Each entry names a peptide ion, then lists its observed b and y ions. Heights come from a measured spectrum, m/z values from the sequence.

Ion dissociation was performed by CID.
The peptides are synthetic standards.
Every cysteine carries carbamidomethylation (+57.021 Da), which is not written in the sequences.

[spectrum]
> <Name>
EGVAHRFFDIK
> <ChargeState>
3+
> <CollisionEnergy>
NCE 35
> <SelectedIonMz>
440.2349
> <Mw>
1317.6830
M/Z|RelativeIntensity|Ion
260.197|999|y2
261.650|121|y4 2+
481.764|30|y7 2+
517.283|30|y8 2+
530.254|818|b9 2+
586.796|30|b10 2+

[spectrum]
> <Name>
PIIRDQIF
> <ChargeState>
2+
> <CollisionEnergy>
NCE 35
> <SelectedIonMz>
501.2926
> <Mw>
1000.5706
M/Z|RelativeIntensity|Ion
166.086|180|y1
211.144|120|b2
279.170|70|y2
298.182|40|b5 2+
324.228|20|b3
339.682|20|y5 2+
362.211|430|b6 2+
396.224|30|y6 2+
407.229|40|y3
418.753|999|b7 2+
452.766|10|y7 2+
480.329|70|b4
595.356|120|b5
678.357|60|y5
723.415|480|b6
791.441|430|y6
836.499|460|b7
904.525|20|y7

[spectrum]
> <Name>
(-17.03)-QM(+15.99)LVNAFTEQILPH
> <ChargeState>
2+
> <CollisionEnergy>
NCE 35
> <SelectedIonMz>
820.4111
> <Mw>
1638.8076
M/Z|RelativeIntensity|Ion
253.130|120|y2
259.075|20|b2
366.214|470|y3
372.159|70|b3
471.227|80|b4
479.298|40|y4
585.270|50|b5
607.356|80|y5
656.307|310|b6
691.377|20|y12 2+
736.399|90|y6
803.376|200|b7
837.446|230|y7
904.423|30|b8
984.515|220|y8
1033.466|30|b9
1055.552|90|y9
1161.525|40|b10
1169.595|200|y10
1268.663|10|y11
1274.609|999|b11
1387.693|300|b12

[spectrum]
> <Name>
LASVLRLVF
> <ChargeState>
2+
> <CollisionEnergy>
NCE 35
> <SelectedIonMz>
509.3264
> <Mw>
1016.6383
M/Z|RelativeIntensity|Ion
166.086|170|y1
185.128|90|b2
265.155|50|y2
272.160|20|b3
320.711|20|b6 2+
371.229|30|b4
377.253|100|b7 2+
378.239|20|y3
426.787|999|b8 2+
484.313|30|b5
534.340|90|y4
640.414|130|b6
647.424|210|y5
746.492|50|y6
753.498|250|b7
833.524|310|y7
852.567|669|b8
904.561|20|y8

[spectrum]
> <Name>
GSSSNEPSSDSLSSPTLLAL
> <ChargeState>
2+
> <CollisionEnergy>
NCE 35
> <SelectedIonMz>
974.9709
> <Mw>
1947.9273
M/Z|RelativeIntensity|Ion
316.223|91|y3
429.307|68|y4
530.355|45|y5
562.210|45|b6
627.408|840|y6
714.440|885|y7
746.295|23|b8
833.327|182|b9
914.556|159|y9
948.354|68|b10
1035.386|204|b11
1116.615|45|y11
1235.502|976|b13
1322.534|999|b14
1520.635|45|b16
1630.817|45|y16
1633.719|204|b17
1746.803|45|b18

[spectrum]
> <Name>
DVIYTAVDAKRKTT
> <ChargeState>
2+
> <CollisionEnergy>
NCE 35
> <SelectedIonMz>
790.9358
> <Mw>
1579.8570
M/Z|RelativeIntensity|Ion
328.187|200|b3
349.208|60|y3
459.772|20|y8 2+
491.250|80|b4
495.291|40|y9 2+
505.309|270|y4
545.814|290|y10 2+
592.298|80|b5
616.835|60|b11 2+
627.346|709|y11 2+
633.404|180|y5
663.335|180|b6
680.883|909|b12 2+
683.888|649|y12 2+
704.441|999|y6
731.407|360|b13 2+
733.422|320|y13 2+
762.403|140|b7
819.468|549|y7
877.430|60|b8
918.537|549|y8
948.467|60|b9
989.574|559|y9
1090.621|619|y10
1232.663|150|b11
1253.685|310|y11
1366.769|50|y12

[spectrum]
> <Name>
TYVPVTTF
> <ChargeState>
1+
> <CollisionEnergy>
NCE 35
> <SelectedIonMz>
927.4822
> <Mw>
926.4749
M/Z|RelativeIntensity|Ion
364.187|10|b3
368.182|30|y3
461.239|20|b4
560.308|70|b5
564.303|999|y5
661.356|100|b6
663.371|150|y6
762.403|190|b7

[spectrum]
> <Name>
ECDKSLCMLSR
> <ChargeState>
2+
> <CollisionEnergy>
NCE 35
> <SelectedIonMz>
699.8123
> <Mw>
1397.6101
M/Z|RelativeIntensity|Ion
262.151|154|y2
375.235|77|y3
497.762|230|y8 2+
506.276|154|y4
555.276|230|y9 2+
635.291|461|y10 2+
666.306|461|y5
779.390|461|y6
866.422|999|y7
994.517|154|y8
1109.544|154|y9